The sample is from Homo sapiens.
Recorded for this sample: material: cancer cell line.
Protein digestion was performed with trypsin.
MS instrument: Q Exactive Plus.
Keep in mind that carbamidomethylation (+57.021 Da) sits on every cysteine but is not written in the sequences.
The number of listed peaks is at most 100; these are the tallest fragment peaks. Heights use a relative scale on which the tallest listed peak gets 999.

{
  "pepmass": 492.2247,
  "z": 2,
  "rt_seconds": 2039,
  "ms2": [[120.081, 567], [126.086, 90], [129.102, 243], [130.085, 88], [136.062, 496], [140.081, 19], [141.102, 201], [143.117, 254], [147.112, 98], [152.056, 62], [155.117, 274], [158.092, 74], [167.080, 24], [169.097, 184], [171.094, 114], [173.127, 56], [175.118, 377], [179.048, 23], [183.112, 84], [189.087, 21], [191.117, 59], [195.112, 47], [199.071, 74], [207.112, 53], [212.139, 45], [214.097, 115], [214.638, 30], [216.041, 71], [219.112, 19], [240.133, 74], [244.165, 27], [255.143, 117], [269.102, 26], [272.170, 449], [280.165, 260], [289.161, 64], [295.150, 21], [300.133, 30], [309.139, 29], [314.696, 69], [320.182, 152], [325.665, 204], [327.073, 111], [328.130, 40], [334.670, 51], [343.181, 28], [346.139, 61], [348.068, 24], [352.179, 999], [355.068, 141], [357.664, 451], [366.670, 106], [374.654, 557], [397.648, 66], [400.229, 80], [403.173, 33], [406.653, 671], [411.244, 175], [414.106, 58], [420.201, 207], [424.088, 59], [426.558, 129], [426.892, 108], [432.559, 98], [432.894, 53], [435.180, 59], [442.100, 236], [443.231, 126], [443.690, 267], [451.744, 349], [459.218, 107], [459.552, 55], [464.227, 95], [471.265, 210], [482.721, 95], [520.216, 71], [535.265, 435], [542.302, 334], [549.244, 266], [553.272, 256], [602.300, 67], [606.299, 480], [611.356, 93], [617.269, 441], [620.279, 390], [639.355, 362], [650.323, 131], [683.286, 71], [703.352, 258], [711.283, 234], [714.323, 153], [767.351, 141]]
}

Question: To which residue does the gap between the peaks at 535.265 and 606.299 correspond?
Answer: The gap equals 71.034 and corresponds to alanine (A), which has a residue mass of 71.037.

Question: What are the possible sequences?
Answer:
  S(+79.97)LPAAAM(+15.99)AR: 0.90

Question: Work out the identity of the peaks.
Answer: y1 (175.118) | y4 (464.227) | y5 (535.265) | y6 (606.299) | y7 (703.352) | y7++ (352.179) | b5 (520.216) | y1-NH3 (158.092) | y4-CH4SO (400.229) | y5-CH4SO (471.265) | y6-CH4SO (542.302) | y7-CH4SO (639.355) | y7-CH4SO++ (320.182) | b2-H3PO4 (183.112) | b3-H3PO4 (280.165) | p-H3PO4++ (443.231) | internal PAA (240.133)

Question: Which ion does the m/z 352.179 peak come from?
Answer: m/z 352.179 is y7++: the last 7 residues (PAAAMAR), charge 2+.

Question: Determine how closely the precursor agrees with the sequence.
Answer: The expected m/z is 492.2226, making the error +4.2 ppm.